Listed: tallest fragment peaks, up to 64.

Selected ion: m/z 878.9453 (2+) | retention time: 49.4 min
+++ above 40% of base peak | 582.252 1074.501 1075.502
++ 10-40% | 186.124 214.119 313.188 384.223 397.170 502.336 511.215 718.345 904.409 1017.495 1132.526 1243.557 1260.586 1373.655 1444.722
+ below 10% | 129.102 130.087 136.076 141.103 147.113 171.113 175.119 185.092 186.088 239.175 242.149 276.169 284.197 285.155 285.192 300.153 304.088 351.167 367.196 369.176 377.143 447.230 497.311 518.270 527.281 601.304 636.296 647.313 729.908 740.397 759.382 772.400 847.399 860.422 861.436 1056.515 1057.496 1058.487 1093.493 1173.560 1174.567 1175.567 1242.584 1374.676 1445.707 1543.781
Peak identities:
m/z 175.119: y1
m/z 276.169: y2
m/z 447.230: y4
m/z 518.270: y5
m/z 647.313: y6
m/z 718.345: y7
m/z 847.399: y8
m/z 904.409: y9
m/z 1017.495: y10
m/z 1132.526: y11
m/z 1260.586: y12
m/z 1373.655: y13
m/z 1444.722: y14
m/z 1543.781: y15
m/z 772.400: y15++
m/z 214.119: b2
m/z 313.188: b3
m/z 384.223: b4
m/z 497.311: b5
m/z 740.397: b7
m/z 1242.584: y12-H2O
m/z 1243.557: y12-NH3
m/z 367.196: b4-NH3
m/z 186.124: a2
m/z 285.192: a3
m/z 171.113: internal-VA
m/z 242.149: internal-IQ
m/z 284.197: internal-VAI
Assignment: NVVAIQDLGEAEAGNTR, 99%
Modifications: none | Molecular formula: C72H121N23O28 | Explained intensity: 44% | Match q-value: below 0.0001

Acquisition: Taxon: Maribacter sp. MAR_2009_72. Digestion protease: trypsin. Fragment spectra were generated by HCD and measured on Q Exactive HF.